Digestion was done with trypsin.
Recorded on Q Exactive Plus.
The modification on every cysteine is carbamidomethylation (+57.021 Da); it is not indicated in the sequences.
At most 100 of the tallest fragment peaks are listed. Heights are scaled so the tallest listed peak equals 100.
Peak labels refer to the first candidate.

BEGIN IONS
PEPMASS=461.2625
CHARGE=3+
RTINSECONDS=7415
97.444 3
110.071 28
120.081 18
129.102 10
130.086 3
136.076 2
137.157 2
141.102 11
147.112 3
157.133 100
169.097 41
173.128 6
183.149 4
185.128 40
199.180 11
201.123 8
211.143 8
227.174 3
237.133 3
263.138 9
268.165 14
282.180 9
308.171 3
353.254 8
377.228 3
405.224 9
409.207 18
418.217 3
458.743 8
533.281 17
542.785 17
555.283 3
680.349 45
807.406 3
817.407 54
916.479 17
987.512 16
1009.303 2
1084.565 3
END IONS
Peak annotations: {"263.138": "y2 +PF", "533.281": "y4 +NR", "680.349": "y5 +F", "817.407": "y6 +H", "409.207": "y6(2+)", "916.479": "y7 +V", "458.743": "y7(2+)", "987.512": "y8 +A", "1084.565": "y9 +P", "542.785": "y9(2+)", "185.128": "b2 +AI", "157.133": "a2", "141.102": "int(PA-CO)", "169.097": "int(PA)", "183.149": "int(LP-CO)", "199.180": "int(IL-CO)", "211.143": "int(LP)", "227.174": "int(IL)", "237.133": "int(VH)", "268.165": "int(PAV)", "282.180": "int(LPA)", "308.171": "int(AVH)", "405.224": "int(PAVH)", "418.217": "int(FNR)", "110.071": "imm(H)", "120.081": "imm(F)"}
Top hit: AILPAVHFNRPF - 0.99
PTMs: none
Elemental formula: C67H100N18O14
Theoretical neutral mass: 1380.7666 Da
Error: -0.7 ppm
Matched intensity: 90%
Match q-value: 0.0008
Observed mass: 1380.766 Da